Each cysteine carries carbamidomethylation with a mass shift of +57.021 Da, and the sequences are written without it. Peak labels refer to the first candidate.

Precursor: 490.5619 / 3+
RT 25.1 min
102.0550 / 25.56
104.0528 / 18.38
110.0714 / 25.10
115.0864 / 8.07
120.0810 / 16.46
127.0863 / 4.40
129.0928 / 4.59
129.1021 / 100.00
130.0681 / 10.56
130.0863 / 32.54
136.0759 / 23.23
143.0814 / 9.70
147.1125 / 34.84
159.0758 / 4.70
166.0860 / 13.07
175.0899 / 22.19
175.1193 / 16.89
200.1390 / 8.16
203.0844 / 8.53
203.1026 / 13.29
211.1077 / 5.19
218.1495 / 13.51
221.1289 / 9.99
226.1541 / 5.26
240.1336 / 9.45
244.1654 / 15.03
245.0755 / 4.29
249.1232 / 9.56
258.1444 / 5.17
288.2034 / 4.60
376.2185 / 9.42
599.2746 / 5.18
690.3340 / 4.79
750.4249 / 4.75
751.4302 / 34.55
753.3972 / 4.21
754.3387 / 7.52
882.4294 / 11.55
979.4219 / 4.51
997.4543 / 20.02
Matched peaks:
- 147.1125: y1
- 218.1495: y2
- 882.4294: y7
- 997.4543: y8
- 203.0844: b2
- 129.1021: y1-H2O
- 130.0863: y1-NH3
- 200.1390: y2-H2O
- 175.0899: a2
- 102.0550: imm. E
- 104.0528: imm. M
- 136.0759: imm. Y
Hits:
- MAAAQDETYRDAK (99%)
Error: +1.5 ppm; Share of listed intensity explained: 54%; Bonds covered: 5 of 12; Taxon: Mytilus edulis

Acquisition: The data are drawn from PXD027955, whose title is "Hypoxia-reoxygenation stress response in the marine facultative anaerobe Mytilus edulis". Species: Mytilus edulis. Sample details: material: digestive gland mitochondria; extract: phosphoprotein enrichment; treatment: hypoxia-reoxygenation (10 min anoxia, 15 min reoxygenation). Proteins were digested with trypsin. Spectra were acquired on Q Exactive.